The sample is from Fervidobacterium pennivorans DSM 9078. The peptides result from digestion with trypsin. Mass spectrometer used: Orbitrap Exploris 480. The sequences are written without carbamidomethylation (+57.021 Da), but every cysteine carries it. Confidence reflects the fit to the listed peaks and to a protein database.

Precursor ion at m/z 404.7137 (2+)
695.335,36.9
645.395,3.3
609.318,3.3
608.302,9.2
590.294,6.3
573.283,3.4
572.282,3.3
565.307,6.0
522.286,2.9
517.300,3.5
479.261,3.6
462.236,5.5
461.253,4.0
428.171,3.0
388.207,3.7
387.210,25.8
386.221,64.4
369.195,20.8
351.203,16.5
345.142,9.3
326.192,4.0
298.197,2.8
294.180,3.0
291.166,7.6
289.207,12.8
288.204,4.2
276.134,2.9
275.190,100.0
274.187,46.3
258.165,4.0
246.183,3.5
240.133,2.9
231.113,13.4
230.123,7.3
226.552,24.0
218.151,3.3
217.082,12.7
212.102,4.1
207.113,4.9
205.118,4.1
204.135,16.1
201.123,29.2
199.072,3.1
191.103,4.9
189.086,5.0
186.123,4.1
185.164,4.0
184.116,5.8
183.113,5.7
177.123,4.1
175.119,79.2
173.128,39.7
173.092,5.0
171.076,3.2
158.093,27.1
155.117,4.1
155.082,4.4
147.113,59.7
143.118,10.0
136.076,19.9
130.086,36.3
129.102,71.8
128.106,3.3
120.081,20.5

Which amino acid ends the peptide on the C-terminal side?
Lysine (K).

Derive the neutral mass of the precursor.
The calculation (m/z − 1.00728) × 2 returns 807.413 Da.

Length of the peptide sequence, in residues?
Peptide length = 7 residues.

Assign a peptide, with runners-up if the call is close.
1. LSEQFGK | 99%

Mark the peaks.
imm. F 120.081; y1-H2O 129.102; y1-NH3 130.086; y1 147.113; a2 173.128; b2-H2O 183.113; y2-H2O 186.123; b2 201.123; y2 204.135; y4(2+) 240.133; internal SEQ 345.142; y3 351.203; y4-H2O 461.253; y4-NH3 462.236; y4 479.261; y5-H2O 590.294; y5 608.302; y6 695.335